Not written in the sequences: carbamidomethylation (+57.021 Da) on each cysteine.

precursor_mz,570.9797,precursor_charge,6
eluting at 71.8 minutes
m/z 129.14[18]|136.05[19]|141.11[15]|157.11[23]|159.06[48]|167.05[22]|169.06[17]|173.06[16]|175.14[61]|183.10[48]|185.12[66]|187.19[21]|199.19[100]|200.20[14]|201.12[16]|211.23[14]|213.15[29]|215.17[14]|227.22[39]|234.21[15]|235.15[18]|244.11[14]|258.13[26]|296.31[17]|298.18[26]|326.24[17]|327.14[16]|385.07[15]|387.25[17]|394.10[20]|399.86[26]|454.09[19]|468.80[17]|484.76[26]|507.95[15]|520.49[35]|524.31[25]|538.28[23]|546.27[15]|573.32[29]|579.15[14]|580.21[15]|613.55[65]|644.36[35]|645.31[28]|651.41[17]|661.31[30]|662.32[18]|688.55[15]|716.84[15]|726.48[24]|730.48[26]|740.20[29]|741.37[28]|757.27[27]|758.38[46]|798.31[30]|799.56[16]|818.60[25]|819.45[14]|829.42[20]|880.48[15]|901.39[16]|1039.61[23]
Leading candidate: IIVLSDRESNETM(ox)APIPSLLSVAAVHHHLVR [90%]
Formula: C150H250N44O45S; Precursor mass error: -0.1 ppm; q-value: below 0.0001; Measured neutral mass: 3419.835 Da; Residues the ladder does not order: L4-I16, P17-S18, S21-V22, A23-V25, L29-V30
Fragment matches: 157.11 y1-H2O; 175.14 y1; 199.19 a2; 227.22 b2; 298.18 a3; 326.24 b3; 387.25 y3; 520.49 y9 2+; 524.31 y4; 613.55 y11 2+; 644.36 y5-NH3; 661.31 y5; 726.48 y13 2+; 798.31 y6; 818.60 y15 2+; 880.48 y7-NH3; 1039.61 y9

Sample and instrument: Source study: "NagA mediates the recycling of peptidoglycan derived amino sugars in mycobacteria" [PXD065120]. Sample from Mycolicibacterium smegmatis. The sample: material: whole cells; medium: Middlebrook 7H9; time: mid-exponential phase (OD600 0.8); genotype: nagA deletion mutant. Enzymatic digestion was performed using trypsin. Mass spectrometer: Orbitrap Fusion. Fragment masses are of low resolution, good to about 0.5 m/z.